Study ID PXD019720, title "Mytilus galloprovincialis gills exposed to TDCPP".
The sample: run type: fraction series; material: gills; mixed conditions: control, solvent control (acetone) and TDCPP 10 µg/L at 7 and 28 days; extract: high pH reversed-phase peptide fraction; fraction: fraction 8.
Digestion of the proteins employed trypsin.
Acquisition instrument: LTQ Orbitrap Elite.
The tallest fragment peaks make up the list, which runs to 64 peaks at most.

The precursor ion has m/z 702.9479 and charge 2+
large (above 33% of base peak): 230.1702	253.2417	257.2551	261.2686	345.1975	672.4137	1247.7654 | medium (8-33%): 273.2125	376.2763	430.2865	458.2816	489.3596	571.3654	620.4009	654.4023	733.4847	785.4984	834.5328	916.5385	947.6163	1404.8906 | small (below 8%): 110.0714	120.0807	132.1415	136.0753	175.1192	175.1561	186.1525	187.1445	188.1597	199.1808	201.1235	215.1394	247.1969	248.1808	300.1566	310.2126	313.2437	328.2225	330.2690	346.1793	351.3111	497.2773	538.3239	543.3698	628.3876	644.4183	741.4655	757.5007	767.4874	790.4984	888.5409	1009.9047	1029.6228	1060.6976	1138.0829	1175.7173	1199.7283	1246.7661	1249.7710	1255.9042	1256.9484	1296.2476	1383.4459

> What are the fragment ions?
187.1445 internal LT-CO; 215.1394 internal LT; 230.1702 cleaved tag; 310.2126 internal LLT-H2O; 328.2225 internal LLT; 345.1975 b1; 346.1793 internal TIM; 376.2763 y1; 430.2865 a2; 458.2816 b2; 489.3596 y2; 543.3698 a3; 571.3654 b3; 620.4009 y3; 644.4183 a4; 654.4023 b4-H2O; 672.4137 b4; 733.4847 y4; 757.5007 a5; 767.4874 b5-H2O; 785.4984 b5; 834.5328 y5; 888.5409 a6; 916.5385 b6; 947.6163 y6; 1029.6228 b7; 1060.6976 y7; 1404.8906 precursor

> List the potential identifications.
(tmt)-DLLTIMLK(tmt)
Conf.: secure, 99%
Lower-ranked matches: none